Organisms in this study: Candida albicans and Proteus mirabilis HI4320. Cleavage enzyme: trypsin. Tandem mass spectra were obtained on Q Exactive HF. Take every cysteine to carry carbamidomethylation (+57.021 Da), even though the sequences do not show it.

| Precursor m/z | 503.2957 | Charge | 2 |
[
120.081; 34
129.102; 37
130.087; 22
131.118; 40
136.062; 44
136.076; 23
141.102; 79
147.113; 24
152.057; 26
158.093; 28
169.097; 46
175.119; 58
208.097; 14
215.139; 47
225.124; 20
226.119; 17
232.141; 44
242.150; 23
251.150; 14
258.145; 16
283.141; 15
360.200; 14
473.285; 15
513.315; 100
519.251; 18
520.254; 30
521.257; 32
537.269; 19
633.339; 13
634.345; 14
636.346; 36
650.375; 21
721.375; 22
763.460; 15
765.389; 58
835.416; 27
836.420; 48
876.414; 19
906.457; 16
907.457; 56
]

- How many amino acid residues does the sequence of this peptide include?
  Residues: 8.

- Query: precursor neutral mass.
  Mass (neutral) 1004.577 Da, computed as (m/z − 1.00728) × 2.

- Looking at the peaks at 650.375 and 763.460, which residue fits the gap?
  They sit 113.085 apart, and that matches leucine or isoleucine (L/I) (residue mass 113.084).

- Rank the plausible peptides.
  EILHPQLR (very strong, 99%)

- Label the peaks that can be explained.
  158.093 -> y1-17, 175.119 -> y1, 215.139 -> a2, 225.124 -> b2-18, 513.315 -> y4, 633.339 -> y5-17, 650.375 -> y5, 763.460 -> y6
Apparently also in the isolation window: LQEYLQGR (2+, m/z 503.77): 232.141 -> y2, 242.150 -> b2, 360.200 -> y3, 473.285 -> y4, 636.346 -> y5, 765.389 -> y6